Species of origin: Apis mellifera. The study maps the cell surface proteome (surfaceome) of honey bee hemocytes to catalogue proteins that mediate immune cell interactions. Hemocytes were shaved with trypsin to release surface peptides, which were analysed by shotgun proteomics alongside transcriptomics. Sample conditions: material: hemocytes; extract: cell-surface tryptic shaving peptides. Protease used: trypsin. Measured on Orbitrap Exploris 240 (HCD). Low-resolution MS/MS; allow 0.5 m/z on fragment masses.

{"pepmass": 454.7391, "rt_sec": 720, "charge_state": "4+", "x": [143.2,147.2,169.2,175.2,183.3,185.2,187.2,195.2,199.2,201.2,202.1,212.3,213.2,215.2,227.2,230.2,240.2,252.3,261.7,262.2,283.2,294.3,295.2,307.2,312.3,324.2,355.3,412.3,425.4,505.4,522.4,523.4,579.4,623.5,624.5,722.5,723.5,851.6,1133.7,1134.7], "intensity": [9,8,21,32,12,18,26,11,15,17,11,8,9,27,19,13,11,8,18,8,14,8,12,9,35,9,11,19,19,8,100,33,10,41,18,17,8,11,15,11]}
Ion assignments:
y1+	175.2
a2+	187.2
y3++	213.2
b2+	215.2
y4++	261.7
y2-H2O+	294.3
y2-NH3+	295.2
y2+	312.3
y3+	425.4
y4-NH3+	505.4
y4+	522.4
y4+ 13C	523.4
y5+	623.5
y5+ 13C	624.5
y6+	722.5
y6+ 13C	723.5
y7+	851.6
y10+	1133.7
y10+ 13C	1134.7
Leading candidate: VDNPEKPGQEVTPIHR
Certainty: 0.99
Modified residues: none
Calculated mass: 1814.9275 Da
Error: -0.1 ppm
Matched intensity: 63%
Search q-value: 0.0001
Protein match: Small ribosomal subunit protein uS10 (726013, A0A7M7FY84)
Neutral mass: 1814.927 Da